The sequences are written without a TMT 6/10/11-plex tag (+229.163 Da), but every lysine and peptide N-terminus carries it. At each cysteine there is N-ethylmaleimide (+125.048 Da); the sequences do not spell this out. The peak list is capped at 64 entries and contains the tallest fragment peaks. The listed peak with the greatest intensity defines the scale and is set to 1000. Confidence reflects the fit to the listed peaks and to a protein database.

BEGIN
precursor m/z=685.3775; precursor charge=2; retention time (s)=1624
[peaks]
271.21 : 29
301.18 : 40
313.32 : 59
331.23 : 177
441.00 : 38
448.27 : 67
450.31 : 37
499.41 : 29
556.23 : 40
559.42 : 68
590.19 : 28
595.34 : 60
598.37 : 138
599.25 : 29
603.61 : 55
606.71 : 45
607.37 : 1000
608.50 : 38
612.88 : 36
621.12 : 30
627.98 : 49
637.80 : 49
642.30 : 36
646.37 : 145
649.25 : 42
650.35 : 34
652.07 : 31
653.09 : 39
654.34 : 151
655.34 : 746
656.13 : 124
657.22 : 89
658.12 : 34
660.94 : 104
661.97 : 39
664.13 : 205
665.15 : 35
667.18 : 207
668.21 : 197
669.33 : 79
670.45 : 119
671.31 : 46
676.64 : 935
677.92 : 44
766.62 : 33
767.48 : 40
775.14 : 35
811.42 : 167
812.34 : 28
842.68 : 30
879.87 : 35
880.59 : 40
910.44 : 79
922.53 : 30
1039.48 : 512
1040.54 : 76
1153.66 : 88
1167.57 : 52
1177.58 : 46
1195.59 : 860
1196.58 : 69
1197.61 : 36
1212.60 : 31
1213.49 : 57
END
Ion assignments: 676.64 is parent-H2O^2 | 1195.59 is b8 | 1039.48 is b7 | 331.23 is y2 | 811.42 is b5 | 654.34 is a4 | 598.37 is b8^2 | 670.45 is y5-H2O | 910.44 is b6 | 1040.54 is b7+i | 1196.58 is b8+i | 559.42 is y4 | 448.27 is b2 | 595.34 is b3 | 1177.58 is b8-H2O | 301.18 is b1 | 922.53 is y7 | 812.34 is b5+i
Best candidate: AFFSEVERR (confidence 0.99)
Modifications: only the fixed ones
Elemental formula: C59[13C]4H97N16[15N]O17
Calculated monoisotopic mass: 1368.7353 Da
Bonds covered: 7 of 8
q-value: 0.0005
Species: Mus musculus
Precursor neutral mass: 1368.740 Da

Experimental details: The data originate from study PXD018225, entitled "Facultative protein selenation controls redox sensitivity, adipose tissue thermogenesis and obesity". The sample originates from Mus musculus. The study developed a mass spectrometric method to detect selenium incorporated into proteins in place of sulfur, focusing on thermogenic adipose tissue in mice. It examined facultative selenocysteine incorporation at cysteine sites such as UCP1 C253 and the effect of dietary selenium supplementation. Protein cleavage by trypsin. MS/MS on LTQ Orbitrap Velos, fragmentation by CID. Expect fragment mass errors of up to 0.5 m/z.